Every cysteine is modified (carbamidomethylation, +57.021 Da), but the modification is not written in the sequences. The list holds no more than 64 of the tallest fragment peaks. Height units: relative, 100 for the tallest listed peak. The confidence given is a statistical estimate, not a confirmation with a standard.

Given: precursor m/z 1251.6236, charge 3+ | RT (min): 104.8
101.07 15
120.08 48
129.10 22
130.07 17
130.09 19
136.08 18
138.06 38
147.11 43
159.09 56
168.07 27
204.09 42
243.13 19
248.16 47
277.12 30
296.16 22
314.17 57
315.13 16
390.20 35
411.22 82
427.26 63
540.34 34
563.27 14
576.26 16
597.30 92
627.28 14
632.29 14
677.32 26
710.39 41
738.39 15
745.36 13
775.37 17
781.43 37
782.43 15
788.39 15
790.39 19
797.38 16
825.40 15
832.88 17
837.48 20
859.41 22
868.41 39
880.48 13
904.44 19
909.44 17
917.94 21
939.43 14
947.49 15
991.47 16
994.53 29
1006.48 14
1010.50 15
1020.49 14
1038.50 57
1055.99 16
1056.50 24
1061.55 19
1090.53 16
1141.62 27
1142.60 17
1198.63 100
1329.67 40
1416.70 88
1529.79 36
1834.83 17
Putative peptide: WTDTLQGHVPSAQQDAVFELISMGFNVALWYTK
Probability: 99%
Other candidates: -
Mods: none | Elemental formula: C173H254N42O50S | Calculated mass: 3751.8345 Da | Precursor error: +3.9 ppm | Explained intensity: 68% | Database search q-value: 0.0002 | Protein: BRO1 domain-containing protein BROX (Brox, Q8K2Q7) | Position in protein: 92-124 | Organism: Mus musculus | Observed mass: 3751.849 Da | Stretches of unproven order: W1-Q6, G7-H8, P10-Q14
Ions assigned: y_10 = 1198.63, y_4 = 597.30, y_12 = 1416.70, y_3 = 411.22, b_9 = 1038.50, imm W = 159.09, imm F = 120.08, y_2 = 248.16, y_1 = 147.11, y_5 = 710.39, y_11 = 1329.67, b_16^2 = 868.41, y_6 = 781.43, y_13 = 1529.79, FEL internal = 390.20, FE internal = 277.12, y_8 = 994.53, y_9 = 1141.62, b_19^2 M+1 = 1056.50, y_1-18 = 129.10, b_16-18^2 = 859.41, b_17^2 = 917.94, EL internal = 243.13, y_1-17 = 130.09, imm Y = 136.08, b_17-17^2 = 909.44, b_14^2 = 775.37, b_15^2 = 832.88, b_19^2 = 1055.99, b_18^2 = 991.47, QDA internal = 315.13, a_9 = 1010.50, imm Q = 101.07, b_8 = 939.43, b_9-18 = 1020.49, PSAQQD internal = 627.28, b_6 = 745.36, y_7 = 880.48

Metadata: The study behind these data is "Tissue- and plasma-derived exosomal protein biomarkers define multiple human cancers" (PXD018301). The study covers Homo sapiens and Mus musculus. The study profiles the proteome of exosomes and exomeres from cancer cell lines, tissue explants, plasma and other bodily fluids to find pan-exosome markers and cancer-specific exosomal protein biomarkers. Recorded for this sample: strain: AsPC-1 (pancreatic cancer cell line); material: exosomes from cell culture supernatant; extract: sequential ultracentrifugation, tryptic digest. The protein sample was treated with trypsin for digestion. MS/MS fragmentation: HCD.